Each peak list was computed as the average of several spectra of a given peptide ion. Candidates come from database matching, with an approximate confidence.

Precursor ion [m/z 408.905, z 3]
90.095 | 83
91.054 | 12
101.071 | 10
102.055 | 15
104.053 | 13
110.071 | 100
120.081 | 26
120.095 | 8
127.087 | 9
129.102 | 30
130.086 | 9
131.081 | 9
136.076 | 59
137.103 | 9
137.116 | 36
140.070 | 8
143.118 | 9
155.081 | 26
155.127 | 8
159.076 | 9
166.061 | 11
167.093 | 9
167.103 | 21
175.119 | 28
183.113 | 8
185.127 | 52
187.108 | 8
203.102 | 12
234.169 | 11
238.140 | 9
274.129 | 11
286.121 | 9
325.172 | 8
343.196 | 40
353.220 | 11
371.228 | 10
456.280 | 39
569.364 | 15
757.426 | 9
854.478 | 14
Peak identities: y1 at 185.127 | y3 at 343.196 | y4 at 456.280 | y5 at 569.364 | y7 at 757.426 | y8 at 854.478 | b2 at 234.169 | b3 at 371.228 | b3-H2O at 353.220 | internal PGM at 286.121 | M immonium at 104.053 | H immonium at 110.071
Sequence: K(+8)PHPGMLLSAR(+10)
Posterior probability: 99%
Other candidates: none
Calculated monoisotopic mass: 1223.6928 Da | Intensity explained: 39% | Bond coverage: 7 of 10 | Protein: D-glycero-beta-D-manno-heptose-1,7-bisphosphate 7-phosphatase (gmhB, P63228) | Residues: 111-121

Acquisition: The sample material stems from Escherichia coli. The fragmentation method was HCD.